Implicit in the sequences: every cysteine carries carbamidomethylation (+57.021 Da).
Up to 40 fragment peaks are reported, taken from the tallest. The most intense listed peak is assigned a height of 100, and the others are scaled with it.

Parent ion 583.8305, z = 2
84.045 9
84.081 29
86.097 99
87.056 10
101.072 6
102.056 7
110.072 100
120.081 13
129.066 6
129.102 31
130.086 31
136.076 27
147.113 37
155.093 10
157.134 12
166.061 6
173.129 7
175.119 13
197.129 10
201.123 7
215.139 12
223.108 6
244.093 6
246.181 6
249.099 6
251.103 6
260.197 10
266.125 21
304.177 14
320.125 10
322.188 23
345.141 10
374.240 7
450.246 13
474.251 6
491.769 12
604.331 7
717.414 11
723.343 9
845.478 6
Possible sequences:
- ALHQLTENIK (99%)
Chemical formula: C51H87N15O16
Calculated monoisotopic mass: 1165.6455 Da
Precursor error: +0.8 ppm
Matched intensity: 79%
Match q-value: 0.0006
Precursor neutral mass: 1165.646 Da
Termini: one end was not made by the enzyme
Order not fixed by the main ion series: A1-L2, T6-E7
What each peak is: immonium E-H2O 84.045 | immonium K-NH3 84.081 | immonium L/I 86.097 | immonium N 87.056 | immonium Q 101.072 | immonium E 102.056 | immonium H 110.072 | y1-H2O 129.102 | y1-NH3 130.086 | y1 147.113 | a2 157.134 | internal LT-H2O 197.129 | internal LT 215.139 | internal EN 244.093 | y2 260.197 | internal HQ 266.125 | b3-H2O 304.177 | b3 322.188 | internal TEN 345.141 | y3 374.240 | b4 450.246 | y8++ 491.769 | y5 604.331 | y6 717.414 | y7 845.478

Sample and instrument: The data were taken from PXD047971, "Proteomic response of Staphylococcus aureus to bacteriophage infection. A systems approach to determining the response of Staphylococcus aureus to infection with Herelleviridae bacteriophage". Sample from Staphylococcus aureus. The peptides come from proteins digested with trypsin. Instrument of acquisition: Q Exactive HF.